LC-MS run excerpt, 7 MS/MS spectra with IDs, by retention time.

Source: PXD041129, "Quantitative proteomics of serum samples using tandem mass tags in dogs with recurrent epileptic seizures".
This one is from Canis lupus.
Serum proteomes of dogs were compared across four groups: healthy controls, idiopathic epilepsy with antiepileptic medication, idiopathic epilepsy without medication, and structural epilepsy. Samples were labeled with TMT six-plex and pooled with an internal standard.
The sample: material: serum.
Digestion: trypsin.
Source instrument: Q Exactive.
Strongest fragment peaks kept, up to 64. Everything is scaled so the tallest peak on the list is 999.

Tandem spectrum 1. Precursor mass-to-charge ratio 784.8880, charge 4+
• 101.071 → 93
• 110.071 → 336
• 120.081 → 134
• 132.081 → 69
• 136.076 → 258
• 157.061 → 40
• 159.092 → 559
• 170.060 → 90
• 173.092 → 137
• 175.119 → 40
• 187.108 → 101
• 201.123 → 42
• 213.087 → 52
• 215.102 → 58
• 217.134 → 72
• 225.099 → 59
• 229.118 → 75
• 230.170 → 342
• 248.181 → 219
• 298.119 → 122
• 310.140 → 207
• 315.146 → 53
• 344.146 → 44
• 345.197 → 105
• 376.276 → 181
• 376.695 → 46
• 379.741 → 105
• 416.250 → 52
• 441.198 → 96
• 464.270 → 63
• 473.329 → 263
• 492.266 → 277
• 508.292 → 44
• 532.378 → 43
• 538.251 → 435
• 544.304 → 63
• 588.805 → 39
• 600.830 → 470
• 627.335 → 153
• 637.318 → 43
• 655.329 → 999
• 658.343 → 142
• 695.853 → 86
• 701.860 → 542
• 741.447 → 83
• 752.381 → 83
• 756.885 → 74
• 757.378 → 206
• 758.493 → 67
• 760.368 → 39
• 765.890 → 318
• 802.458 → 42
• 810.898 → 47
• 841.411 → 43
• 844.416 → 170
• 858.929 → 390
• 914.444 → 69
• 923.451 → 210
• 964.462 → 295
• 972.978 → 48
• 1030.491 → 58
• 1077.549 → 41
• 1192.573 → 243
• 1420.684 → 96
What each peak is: 376.276: y(1) +K[TMT6plex] | 532.378: y(2) +R | 379.741: y(4)++ +PE | 508.292: y(6)++ +QE | 600.830: y(8)++ +GQ | 658.343: y(9)++ +N[Deamidated] | 701.860: y(10)++ +S | 765.890: y(11)++ +Q | 858.929: y(12)++ +W | 923.451: y(13)++ +E | 972.978: y(14)++ +V | 1030.491: y(15)++ +D | 345.197: b(1) +[TMT6plex]-D | 492.266: b(2) +F | 655.329: b(3) +Y | 752.381: b(4) +P | 964.462: b(6) +PD | 1077.549: b(7) +I | 1192.573: b(8) +D | 1420.684: b(10) +VE | 741.447: y(4)-NH3 | 756.885: y(11)-H2O++ | 757.378: y(11)-NH3++ | 914.444: y(13)-H2O++ | 637.318: b(3)-H2O | 464.270: a(2) | 627.335: a(3) | 187.108: int(DV-CO) | 201.123: int(DI-CO) | 213.087: int(PD) | 215.102: int(DV) | 229.118: int(DI) | 310.140: int(PPD) | 315.146: int(WQ) | 344.146: int(DID) | 441.198: int(PDID) | 538.251: int(PPDID) | 101.071: Q immonium | 120.081: F immonium | 136.076: Y immonium | 159.092: W immonium | 230.170: intact tag
Best hit: [TMT6plex]-DFYPPDIDVEWQSN[Deamidated]GQQEPERK[TMT6plex] (firm, 99%)
Modifications: a TMT 6/10/11-plex tag on the N-terminus, deamidation on N14 and a TMT 6/10/11-plex tag on K22 | Mass error: +1.2 ppm | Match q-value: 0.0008

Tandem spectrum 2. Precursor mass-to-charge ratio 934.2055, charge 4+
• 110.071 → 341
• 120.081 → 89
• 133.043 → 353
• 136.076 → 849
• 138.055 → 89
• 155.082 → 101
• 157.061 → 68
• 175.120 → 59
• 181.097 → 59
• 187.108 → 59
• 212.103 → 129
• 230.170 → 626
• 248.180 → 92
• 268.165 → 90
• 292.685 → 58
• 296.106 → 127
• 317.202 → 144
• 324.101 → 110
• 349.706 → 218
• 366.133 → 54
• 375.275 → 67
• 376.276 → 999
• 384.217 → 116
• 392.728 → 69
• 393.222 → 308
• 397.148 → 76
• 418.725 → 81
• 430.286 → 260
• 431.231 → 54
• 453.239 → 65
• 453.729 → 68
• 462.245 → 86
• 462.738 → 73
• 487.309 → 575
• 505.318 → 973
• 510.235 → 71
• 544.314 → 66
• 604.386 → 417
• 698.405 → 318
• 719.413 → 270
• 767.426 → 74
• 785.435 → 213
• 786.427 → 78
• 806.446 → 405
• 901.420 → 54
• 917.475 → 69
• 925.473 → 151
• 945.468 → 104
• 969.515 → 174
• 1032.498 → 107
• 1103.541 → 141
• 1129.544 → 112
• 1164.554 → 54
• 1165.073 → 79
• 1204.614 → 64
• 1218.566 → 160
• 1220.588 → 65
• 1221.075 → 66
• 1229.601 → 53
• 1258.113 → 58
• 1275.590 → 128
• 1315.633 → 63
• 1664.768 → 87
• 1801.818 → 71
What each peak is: 376.276: y(1) +K[TMT6plex] | 505.318: y(2) +E | 604.386: y(3) +V | 719.413: y(4) +D | 806.446: y(5) +S | 969.515: y(6) +Y | 1129.544: y(7) +C[Carbamidomethyl] | 1664.768: y(12) | 1801.818: y(13) +H | 901.420: y(13)++ | 1229.601: y(19)++ | 1258.113: y(20)++ +G | 1315.633: y(21)++ +N[Deamidated] | 317.202: b(1) +[TMT6plex]-S | 430.286: b(2) +L | 487.309: b(3) +G | 698.405: b(5) +PN | 785.435: b(6) +S | 945.468: b(7) +C[Carbamidomethyl] | 1032.498: b(8) +S | 1103.541: b(9) +A | 1218.566: b(10) +N[Deamidated] | 1275.590: b(11) +G | 1164.554: b(21)++ | 767.426: b(6)-H2O | 917.475: a(7) | 155.082: int(GP) | 212.103: int(PN) | 268.165: int(LGP) | 296.106: int(YC[Carbamidomethyl]-CO) | 324.101: int(YC[Carbamidomethyl]) | 397.148: int(HGSD) | 431.231: int(PGLY) | 544.314: int(PGLYL) | 110.071: H immonium | 133.043: C(cam) immonium | 136.076: Y immonium | 230.170: intact tag
Best hit: [TMT6plex]-SLGPNSC[Carbamidomethyl]SAN[Deamidated]GPGLYLIHGSDLYC[Carbamidomethyl]YSDVEK[TMT6plex] picked at isotope +1 (good, 90%)
Modifications: a TMT 6/10/11-plex tag on the N-terminus, carbamidomethylation on C7, deamidation on N10, carbamidomethylation on C24 and a TMT 6/10/11-plex tag on K30 | Protein match: Hemopexin (HPX, A0A8C0T7L3)

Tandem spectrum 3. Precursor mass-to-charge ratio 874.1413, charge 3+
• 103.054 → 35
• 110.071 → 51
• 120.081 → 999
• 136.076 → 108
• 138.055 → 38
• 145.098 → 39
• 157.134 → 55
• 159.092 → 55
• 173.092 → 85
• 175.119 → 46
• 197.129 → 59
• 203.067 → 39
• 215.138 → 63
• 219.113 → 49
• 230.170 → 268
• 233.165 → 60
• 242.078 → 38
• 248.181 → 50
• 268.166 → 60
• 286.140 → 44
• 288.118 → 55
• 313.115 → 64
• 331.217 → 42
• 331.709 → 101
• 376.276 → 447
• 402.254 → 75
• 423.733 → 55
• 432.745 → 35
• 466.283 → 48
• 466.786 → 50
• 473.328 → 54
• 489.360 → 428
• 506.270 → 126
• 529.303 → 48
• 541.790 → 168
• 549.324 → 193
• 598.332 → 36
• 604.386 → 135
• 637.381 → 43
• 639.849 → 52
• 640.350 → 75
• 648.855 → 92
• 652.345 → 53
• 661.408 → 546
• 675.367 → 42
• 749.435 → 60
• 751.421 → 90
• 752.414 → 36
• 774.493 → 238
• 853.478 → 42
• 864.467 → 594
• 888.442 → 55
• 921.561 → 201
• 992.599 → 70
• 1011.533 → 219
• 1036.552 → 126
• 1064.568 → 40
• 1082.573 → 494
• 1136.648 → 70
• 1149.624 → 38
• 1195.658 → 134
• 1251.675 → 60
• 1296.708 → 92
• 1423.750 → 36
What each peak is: 376.276: y(1) +K[TMT6plex] | 489.360: y(2) +I | 604.386: y(3) +D | 661.408: y(4) +G | 774.493: y(5) +I | 921.561: y(6) +F | 992.599: y(7) +A | 1136.648: y(9) +GS | 1251.675: y(10) +D | 1423.750: y(12) +TA | 331.217: b(1) +[TMT6plex]-T | 402.254: b(2) +A | 549.324: b(3) +F | 749.435: b(5) +IS | 864.467: b(6) +D | 1011.533: b(7) +F | 1082.573: b(8) +A | 1195.658: b(9) +I | 1296.708: b(10) +T | 1064.568: b(8)-H2O | 145.098: int(TA-CO) | 173.092: int(TA) | 197.129: int(IT-H2O) | 203.067: int(SD) | 215.138: int(IT) | 219.113: int(AF) | 286.140: int(IGD) | 288.118: int(TAD) | 120.081: F immonium | 230.170: intact tag
Best hit: [TMT6plex]-TAFISDFAITADGSAFIGDIK[TMT6plex] picked at isotope +2 (firm, 99%)
Modifications: a TMT 6/10/11-plex tag on the N-terminus and a TMT 6/10/11-plex tag on K21 | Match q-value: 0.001 | Protein match: Inter-alpha-trypsin inhibitor heavy chain H1 (ITIH1, A0A8I3Q1V1)

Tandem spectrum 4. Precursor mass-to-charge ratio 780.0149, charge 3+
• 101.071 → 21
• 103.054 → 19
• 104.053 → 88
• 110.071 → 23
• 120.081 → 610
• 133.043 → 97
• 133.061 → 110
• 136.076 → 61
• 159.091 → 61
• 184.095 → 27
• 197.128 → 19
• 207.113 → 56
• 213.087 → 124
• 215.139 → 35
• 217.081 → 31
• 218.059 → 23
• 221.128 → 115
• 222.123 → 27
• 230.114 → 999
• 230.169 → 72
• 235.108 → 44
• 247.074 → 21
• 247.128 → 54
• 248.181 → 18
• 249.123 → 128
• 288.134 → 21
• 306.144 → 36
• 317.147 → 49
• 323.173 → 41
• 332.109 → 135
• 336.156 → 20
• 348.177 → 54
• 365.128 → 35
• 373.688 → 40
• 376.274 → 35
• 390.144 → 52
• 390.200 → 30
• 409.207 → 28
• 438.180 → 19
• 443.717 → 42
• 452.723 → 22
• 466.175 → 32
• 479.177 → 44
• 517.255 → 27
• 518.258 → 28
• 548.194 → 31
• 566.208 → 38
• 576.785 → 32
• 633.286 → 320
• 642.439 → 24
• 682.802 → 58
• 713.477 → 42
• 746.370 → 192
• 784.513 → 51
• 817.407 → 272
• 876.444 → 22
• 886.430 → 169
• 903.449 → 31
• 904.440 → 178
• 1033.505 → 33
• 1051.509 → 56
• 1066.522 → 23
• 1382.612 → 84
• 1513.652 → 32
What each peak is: 133.061: y(1) +N | 230.114: y(2) +P | 390.144: y(3) +C[Carbamidomethyl] | 390.200: b(1) +[TMT6plex]-C[Carbamidomethyl] | 518.258: b(2) +Q | 633.286: b(3) +D | 746.370: b(4) +L | 817.407: b(5) +A | 904.440: b(6) +S | 1051.509: b(7) +F | 1382.612: b(10) +TDD | 213.087: y(2)-NH3 | 886.430: b(6)-H2O | 1033.505: b(7)-H2O | 876.444: a(6) | 197.128: int(IT-H2O) | 207.113: int(SF-CO) | 215.139: int(IT) | 217.081: int(TD) | 218.059: int(GC[Carbamidomethyl]) | 221.128: int(FT-CO) | 235.108: int(SF) | 249.123: int(FT) | 288.134: int(ASF-H2O) | 306.144: int(ASF) | 332.109: int(TDD) | 336.156: int(SFT) | 365.128: int(FGC[Carbamidomethyl]) | 466.175: int(TFGC[Carbamidomethyl]) | 479.177: int(FTDD) | 101.071: Q immonium | 104.053: M immonium | 120.081: F immonium | 133.043: C(cam) immonium | 230.169: intact tag
Best hit: [TMT6plex]-C[Carbamidomethyl]QDLASFTDDM[Oxidation]ITFGC[Carbamidomethyl]PN picked at isotope +1 (good, 90%)
Modifications: a TMT 6/10/11-plex tag on the N-terminus, carbamidomethylation on C1, oxidation on M11 and carbamidomethylation on C16 | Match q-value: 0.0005 | Protein match: Complement C3 (C3, A0A8C0NYP3)

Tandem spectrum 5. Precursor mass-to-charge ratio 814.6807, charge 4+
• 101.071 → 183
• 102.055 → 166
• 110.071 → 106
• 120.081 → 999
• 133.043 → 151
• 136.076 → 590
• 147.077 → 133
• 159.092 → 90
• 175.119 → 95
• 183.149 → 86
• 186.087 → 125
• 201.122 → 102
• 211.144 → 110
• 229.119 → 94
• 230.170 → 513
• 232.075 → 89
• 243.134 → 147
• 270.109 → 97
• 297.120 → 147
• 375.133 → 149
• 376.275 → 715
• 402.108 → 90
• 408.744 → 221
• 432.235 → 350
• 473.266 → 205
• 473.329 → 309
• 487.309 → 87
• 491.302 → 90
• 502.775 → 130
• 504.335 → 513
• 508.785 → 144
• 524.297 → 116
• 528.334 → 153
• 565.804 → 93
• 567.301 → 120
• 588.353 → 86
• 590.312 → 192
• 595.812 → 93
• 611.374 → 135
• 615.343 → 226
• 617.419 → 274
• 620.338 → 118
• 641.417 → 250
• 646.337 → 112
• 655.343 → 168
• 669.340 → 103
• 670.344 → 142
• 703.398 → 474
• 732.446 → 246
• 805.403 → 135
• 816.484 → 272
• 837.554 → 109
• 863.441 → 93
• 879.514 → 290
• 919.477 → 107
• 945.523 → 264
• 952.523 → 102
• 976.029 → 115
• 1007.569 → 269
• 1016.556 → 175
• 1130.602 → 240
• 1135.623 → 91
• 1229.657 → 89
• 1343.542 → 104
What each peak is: 376.275: y(1) +K[TMT6plex] | 504.335: y(2) +Q | 617.419: y(3) +I | 732.446: y(4) +D | 879.514: y(5) +F | 1007.569: y(7) +GA | 1135.623: y(8) +Q | 590.312: b(3) +[TMT6plex]-SWS | 703.398: b(4) +I | 816.484: b(5) +L | 945.523: b(6) +E | 1016.556: b(7) +A | 1130.602: b(8) +N | 1229.657: b(9) +V | 487.309: y(2)-NH3 | 186.087: int(AN) | 201.122: int(SI) | 229.119: int(DL) | 232.075: int(AC[Carbamidomethyl]) | 243.134: int(LE) | 375.133: int(C[Carbamidomethyl]VD) | 101.071: Q immonium | 102.055: E immonium | 120.081: F immonium | 133.043: C(cam) immonium | 159.092: W immonium | 230.170: intact tag
Best hit: [TMT6plex]-SWSILEANVAC[Carbamidomethyl]VDLGFQQGAFDIQK[TMT6plex] picked at isotope +1 (firm, 98%)
Modifications: a TMT 6/10/11-plex tag on the N-terminus, carbamidomethylation on C11 and a TMT 6/10/11-plex tag on K25 | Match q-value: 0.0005 | Protein match: Complement factor I (CFI, A0A8I3Q318)

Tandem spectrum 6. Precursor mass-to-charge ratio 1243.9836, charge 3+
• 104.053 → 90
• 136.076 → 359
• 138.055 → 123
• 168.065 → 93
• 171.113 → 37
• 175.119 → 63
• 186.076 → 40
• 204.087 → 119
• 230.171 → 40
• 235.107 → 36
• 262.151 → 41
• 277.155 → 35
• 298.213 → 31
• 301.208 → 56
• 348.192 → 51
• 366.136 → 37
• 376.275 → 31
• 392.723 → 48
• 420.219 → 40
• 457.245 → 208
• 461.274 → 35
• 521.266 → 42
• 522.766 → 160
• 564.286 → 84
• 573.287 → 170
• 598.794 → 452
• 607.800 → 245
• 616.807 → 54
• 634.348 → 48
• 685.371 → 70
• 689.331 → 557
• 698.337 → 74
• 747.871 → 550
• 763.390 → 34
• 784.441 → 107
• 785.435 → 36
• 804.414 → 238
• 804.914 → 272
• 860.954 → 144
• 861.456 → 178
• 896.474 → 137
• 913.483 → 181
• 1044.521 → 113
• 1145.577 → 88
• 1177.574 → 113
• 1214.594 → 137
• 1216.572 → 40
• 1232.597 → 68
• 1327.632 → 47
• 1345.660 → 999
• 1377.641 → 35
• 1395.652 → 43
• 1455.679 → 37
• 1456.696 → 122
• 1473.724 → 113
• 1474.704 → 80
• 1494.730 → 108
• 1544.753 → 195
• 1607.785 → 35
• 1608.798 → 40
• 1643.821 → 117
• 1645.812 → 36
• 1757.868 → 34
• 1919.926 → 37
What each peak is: 175.119: y(1) +R | 262.151: y(2) +S | 420.219: y(4) +SA | 521.266: y(5) +T | 634.348: y(6) +L | 763.390: y(7) +E | 1177.574: y(11) | 301.208: b(1) +[TMT6plex]-A | 685.371: b(5) | 784.441: b(6) +V | 913.483: b(7) +E | 1044.521: b(8) +M | 1145.577: b(9) +T | 1232.597: b(10) +S | 1395.652: b(11) +Y | 1494.730: b(12) +V | 1214.594: b(10)-H2O | 1377.641: b(11)-H2O | 298.213: int(LLA) | 348.192: int(LAY) | 461.274: int(LLAY) | 104.053: M immonium | 136.076: Y immonium | 230.171: intact tag
Best hit: [TMT6plex]-APSAEVEMTSYVLLAYLVAQP[Oxidation]APTSEELTSASR picked at isotope +3 (good, 85%)
Modifications: a TMT 6/10/11-plex tag on the N-terminus and oxidation on P21 | Protein match: Alpha-2-macroglobulin (A2M, A0A8C0PDB0)

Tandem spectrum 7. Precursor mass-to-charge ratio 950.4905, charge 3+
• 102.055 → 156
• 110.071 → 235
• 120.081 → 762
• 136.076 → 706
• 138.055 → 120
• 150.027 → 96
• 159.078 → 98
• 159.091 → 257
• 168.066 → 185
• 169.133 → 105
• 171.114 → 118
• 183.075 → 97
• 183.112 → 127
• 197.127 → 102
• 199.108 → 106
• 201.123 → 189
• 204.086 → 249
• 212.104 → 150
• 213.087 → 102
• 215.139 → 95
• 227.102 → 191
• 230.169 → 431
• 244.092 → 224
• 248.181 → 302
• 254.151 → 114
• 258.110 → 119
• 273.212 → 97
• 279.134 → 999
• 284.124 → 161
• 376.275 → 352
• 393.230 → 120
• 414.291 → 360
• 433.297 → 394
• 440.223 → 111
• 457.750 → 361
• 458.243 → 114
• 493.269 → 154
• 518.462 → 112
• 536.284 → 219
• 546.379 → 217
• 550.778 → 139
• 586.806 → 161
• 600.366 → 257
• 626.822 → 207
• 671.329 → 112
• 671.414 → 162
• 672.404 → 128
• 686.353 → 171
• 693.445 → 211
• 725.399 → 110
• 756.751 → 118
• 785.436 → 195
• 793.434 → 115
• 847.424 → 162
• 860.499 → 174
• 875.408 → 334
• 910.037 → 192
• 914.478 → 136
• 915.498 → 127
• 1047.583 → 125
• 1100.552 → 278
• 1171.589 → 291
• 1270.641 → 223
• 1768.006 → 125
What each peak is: 279.134: y(2) +PY | 414.291: b(2) +[TMT6plex]-AI | 600.366: b(3) +W | 671.414: b(4) +A | 785.436: b(5) +N | 914.478: b(6) +E | 1100.552: b(8) +AD | 1171.589: b(9) +A | 1270.641: b(10) +V | 273.212: a(1) | 244.092: int(DAG) | 102.055: E immonium | 120.081: F immonium | 136.076: Y immonium | 159.091: W immonium | 230.169: intact tag
Best hit: [TMT6plex]-AIWANEADAVTLDAGLVFEAGLNPY (good, 90%)
Modifications: a TMT 6/10/11-plex tag on the N-terminus | Mass error: +0.4 ppm | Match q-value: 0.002 | Termini: one end was not made by the enzyme